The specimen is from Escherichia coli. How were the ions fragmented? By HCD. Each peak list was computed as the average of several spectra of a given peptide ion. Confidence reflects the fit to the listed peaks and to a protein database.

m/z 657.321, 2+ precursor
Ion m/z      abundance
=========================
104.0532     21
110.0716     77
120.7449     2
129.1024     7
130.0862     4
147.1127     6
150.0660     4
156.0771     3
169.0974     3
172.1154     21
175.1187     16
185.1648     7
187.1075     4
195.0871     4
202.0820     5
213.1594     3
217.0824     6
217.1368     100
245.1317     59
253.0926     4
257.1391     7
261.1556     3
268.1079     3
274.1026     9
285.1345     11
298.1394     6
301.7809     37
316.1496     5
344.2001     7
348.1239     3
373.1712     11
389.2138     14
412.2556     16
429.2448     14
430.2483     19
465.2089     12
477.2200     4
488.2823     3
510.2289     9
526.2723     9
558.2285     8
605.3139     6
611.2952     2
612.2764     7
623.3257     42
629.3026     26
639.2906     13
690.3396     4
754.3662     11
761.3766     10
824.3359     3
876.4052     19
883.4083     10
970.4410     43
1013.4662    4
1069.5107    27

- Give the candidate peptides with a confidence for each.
  MLVSEMPHGGQK
How sure: 0.99

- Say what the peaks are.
  104.05: imm(M) | 110.07: imm(H) | 129.10: y1-H2O+ | 130.09: y1-NH3+ | 147.11: y1+ | 169.10: VS-H2O internal | 185.16: LV-CO internal | 187.11: VS internal | 195.09: HG internal | 213.16: LV internal | 217.08: SE internal | 217.14: a2+ | 245.13: b2+ | 298.14: VSE-H2O internal | 316.15: VSE internal | 344.20: b3+ | 348.12: SEM internal | 389.21: y4+ | 477.22: PHGGQ internal | 526.27: y5+ | 623.33: y6+ | 754.37: y7+ | 883.41: y8+ | 970.44: y9+ | 1069.51: y10+

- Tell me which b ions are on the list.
  b2 and b3.